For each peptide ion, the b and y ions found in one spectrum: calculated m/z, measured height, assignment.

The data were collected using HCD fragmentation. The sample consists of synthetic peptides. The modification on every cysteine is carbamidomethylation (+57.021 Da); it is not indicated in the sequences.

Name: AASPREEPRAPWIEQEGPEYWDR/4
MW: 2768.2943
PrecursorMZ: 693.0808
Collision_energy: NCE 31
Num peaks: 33
143.081 2 b2
175.119 21 y1
230.114 4 b3
238.616 1 y3++
290.146 12 y2
320.148 2 y4++
355.853 1 b10+++
433.196 52 y6++
450.230 3 b12+++
461.706 13 y7++
476.225 36 y3
483.267 1 b5
497.757 4 b9++
530.939 2 b14+++
533.275 4 b10++
612.310 1 b6
616.639 4 b16+++
639.289 51 y4
674.841 87 b12++
731.383 98 b13++
741.353 15 b7
768.331 22 y5
795.905 100 b14++
859.934 43 b15++
865.384 48 y6
922.405 51 y7
924.455 32 b16++
952.966 37 b17++
1051.448 17 y8
1066.014 4 b19++
1147.545 1 b20++
1179.506 6 y9
1308.549 2 y10

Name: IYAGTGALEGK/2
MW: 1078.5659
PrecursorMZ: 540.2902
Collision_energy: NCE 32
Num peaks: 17
147.113 1 y1
204.134 8 y2
277.155 37 b2
333.177 11 y3
338.187 1 y7++
348.192 4 b3
405.213 1 b4
446.261 9 y4
483.748 2 y10++
517.298 3 y5
563.282 1 b6
574.320 11 y6
634.320 1 b7
675.367 8 y7
732.389 35 y8
803.426 100 y9
966.489 25 y10

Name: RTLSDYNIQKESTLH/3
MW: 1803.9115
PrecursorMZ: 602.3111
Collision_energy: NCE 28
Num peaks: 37
156.077 100 y1
258.156 1 b2
269.161 7 y2
287.153 1 b5++
357.693 8 y6++
368.685 3 b6++
370.208 3 y3
371.240 4 b3
421.722 6 y7++
425.706 9 b7++
457.241 9 y4
458.272 3 b4
478.264 10 y8++
482.248 6 b8++
535.285 4 y9++
546.278 1 b9++
573.299 39 b5
586.283 22 y5
610.325 1 b10++
616.817 24 y10++
674.331 1 y11++
674.846 8 b11++
714.378 22 y6
718.362 4 b12++
736.362 17 b6
768.886 5 b13++
774.389 1 y13++
824.912 1 y14++
825.428 19 b14++
842.437 15 y7
850.405 39 b7
955.521 4 y8
963.489 16 b8
1069.564 1 y9
1091.548 15 b9
1219.643 1 b10
1348.686 1 b11

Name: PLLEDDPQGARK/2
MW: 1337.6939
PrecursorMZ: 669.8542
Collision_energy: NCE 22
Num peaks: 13
147.113 7 y1
211.144 19 b2
324.228 6 b3
453.271 4 b4
564.786 20 y10++
568.298 23 b5
596.801 4 b11++
656.384 100 y6
683.325 90 b6
771.411 15 y7
886.438 5 y8
1015.480 13 y9
1128.564 17 y10

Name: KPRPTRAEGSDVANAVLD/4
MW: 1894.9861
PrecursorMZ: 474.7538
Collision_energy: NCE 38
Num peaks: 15
134.045 28 y1
226.155 6 b2
247.129 27 y2
399.211 5 b11+++
417.234 2 y4
432.234 2 b12+++
468.772 6 b8++
517.606 4 b15+++
540.799 2 b10++
588.323 4 b17+++
598.313 100 b11++
647.847 47 b12++
683.365 72 b13++
740.387 88 b14++
775.905 21 b15++

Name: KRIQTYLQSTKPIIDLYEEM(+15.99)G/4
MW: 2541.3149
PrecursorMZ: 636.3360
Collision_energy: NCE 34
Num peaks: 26
223.075 100 y2
285.203 4 b2
314.200 5 b5++
352.117 9 y3
395.732 20 b6++
452.274 28 b7++
482.281 6 b12+++
516.303 25 b8++
526.346 13 b4
557.670 8 b14+++
559.819 10 b9++
596.012 66 b15+++
633.707 26 b16+++
674.391 24 b11++
722.917 10 b12++
779.459 26 b13++
790.457 27 b6
836.001 21 b14++
893.515 97 b15++
903.541 22 b7
950.057 77 b16++
1031.588 28 b17++
1031.600 28 b8
1096.110 8 b18++
1219.679 8 b10
1347.774 5 b11

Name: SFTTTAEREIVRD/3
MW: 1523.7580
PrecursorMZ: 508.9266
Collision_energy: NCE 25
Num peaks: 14
134.045 1 y1
235.108 13 b2
290.146 1 y2
336.155 2 b3
389.214 1 y3
394.225 1 y6++
458.746 1 y7++
494.265 3 y8++
502.298 1 y4
544.788 8 y9++
595.312 22 y10++
631.341 1 y5
645.836 100 y11++
719.370 2 y12++

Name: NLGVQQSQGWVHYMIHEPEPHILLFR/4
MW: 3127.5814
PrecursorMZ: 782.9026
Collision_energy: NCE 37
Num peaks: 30
175.119 16 y1
228.134 92 b2
285.156 57 b3
322.187 7 y2
384.224 5 b4
399.753 14 y6++
435.271 8 y3
448.279 34 y7++
548.355 21 y4
561.327 8 y9++
644.670 2 y15+++
661.440 26 y5
694.378 9 y11++
798.498 8 y6
816.440 2 y13++
823.390 2 b21+++
895.551 58 y7
897.972 5 y14++
966.501 13 y15++
1016.035 3 y16++
1109.075 2 y17++
1121.647 100 y9
1137.586 4 y18++
1201.615 2 y19++
1245.131 5 y20++
1250.689 21 y10
1387.748 19 y11
1500.832 6 y12
1631.873 6 y13
1794.936 2 y14

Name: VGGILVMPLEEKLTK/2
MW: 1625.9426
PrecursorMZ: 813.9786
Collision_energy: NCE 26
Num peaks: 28
147.113 3 y1
157.097 1 b2
214.119 9 b3
248.160 5 y2
327.203 24 b4
361.245 3 y3
440.287 43 b5
479.284 3 y8++
489.340 4 y4
539.355 28 b6
544.805 3 y9++
594.339 2 y10++
618.382 4 y5
650.881 16 y11++
670.396 17 b7
707.423 3 y12++
735.934 7 y13++
747.425 3 y6
764.444 7 y14++
767.448 1 b8
860.509 1 y7
957.562 100 y8
1009.575 1 b10
1088.602 86 y9
1187.670 52 y10
1300.755 32 y11
1379.797 1 b13
1480.844 1 b14

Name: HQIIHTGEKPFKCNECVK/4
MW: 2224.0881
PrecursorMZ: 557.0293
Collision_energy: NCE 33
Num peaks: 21
147.113 100 y1
266.125 49 b2
315.180 59 b5++
379.209 56 b3
406.212 25 y3
469.215 45 y7++
492.293 70 b4
522.783 22 b9++
532.922 23 y13+++
535.254 31 y4
578.608 41 y14+++
591.276 40 y9++
607.302 25 b15+++
649.297 26 y5
655.323 38 y10++
660.645 24 b16+++
748.355 38 y12++
798.879 100 y13++
809.328 56 y6
916.464 22 b8
1181.544 31 y9

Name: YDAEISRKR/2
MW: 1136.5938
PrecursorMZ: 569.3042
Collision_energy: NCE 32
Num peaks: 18
175.119 24 y1
273.677 1 y4++
279.098 13 b2
303.214 4 y2
330.219 12 y5++
350.135 6 b3
394.741 1 y6++
430.259 100 y7++
459.315 1 y3
479.177 5 b4
487.773 6 y8++
546.347 3 y4
659.431 3 y5
788.474 2 y6
835.394 2 b7
859.511 2 y7
963.489 17 b8
974.538 2 y8

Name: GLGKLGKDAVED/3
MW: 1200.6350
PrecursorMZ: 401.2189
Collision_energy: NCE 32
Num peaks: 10
134.045 100 y1
171.113 17 b2
263.087 4 y2
356.229 4 b4
469.313 13 b5
516.272 5 y10++
733.336 9 y7
769.457 36 b8
840.494 8 b9
846.420 5 y8